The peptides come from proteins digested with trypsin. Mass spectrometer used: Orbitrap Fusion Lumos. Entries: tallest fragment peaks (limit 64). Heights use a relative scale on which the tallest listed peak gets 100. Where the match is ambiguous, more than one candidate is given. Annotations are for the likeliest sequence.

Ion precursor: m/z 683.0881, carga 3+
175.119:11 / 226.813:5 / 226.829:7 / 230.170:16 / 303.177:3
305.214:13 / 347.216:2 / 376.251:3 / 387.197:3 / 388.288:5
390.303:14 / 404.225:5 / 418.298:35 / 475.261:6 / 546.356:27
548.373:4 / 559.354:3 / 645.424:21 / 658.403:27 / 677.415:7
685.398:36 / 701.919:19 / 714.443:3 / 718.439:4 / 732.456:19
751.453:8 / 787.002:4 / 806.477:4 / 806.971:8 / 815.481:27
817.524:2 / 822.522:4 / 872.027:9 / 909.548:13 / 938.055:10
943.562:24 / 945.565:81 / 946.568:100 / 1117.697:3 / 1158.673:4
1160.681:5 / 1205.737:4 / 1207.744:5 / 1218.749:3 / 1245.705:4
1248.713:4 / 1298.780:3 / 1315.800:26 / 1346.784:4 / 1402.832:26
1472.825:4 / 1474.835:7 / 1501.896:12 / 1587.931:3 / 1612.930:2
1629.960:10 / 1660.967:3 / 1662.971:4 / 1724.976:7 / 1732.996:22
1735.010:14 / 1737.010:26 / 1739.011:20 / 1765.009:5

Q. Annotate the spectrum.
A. y1 = 175.119, y2 = 303.177, y3 = 404.225, y4 = 475.261, y6 = 685.398, y7 = 1117.697, y7++ = 559.354, y8 = 1218.749, y9 = 1315.800, y9++ = 658.403, y10 = 1402.832, y10++ = 701.919, y11 = 1501.896, y11++ = 751.453, y12 = 1629.960, y12++ = 815.481, b1 = 418.298, b2 = 546.356, b3 = 645.424, b4 = 732.456, b9++ = 787.002, b10++ = 822.522, y3-NH3 = 387.197, y9-NH3 = 1298.780, y12-NH3 = 1612.930, y12-H2O++ = 806.477, y12-NH3++ = 806.971, b4-H2O = 714.443, a1 = 390.303, parent-NH3+++ = 677.415, int. SPTK[TMTpro] = 718.439, cleaved tag = 305.214

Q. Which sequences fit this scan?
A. [TMTpro]-IQVSPTK[TMTpro]PLATQR
Chance of being right: 99%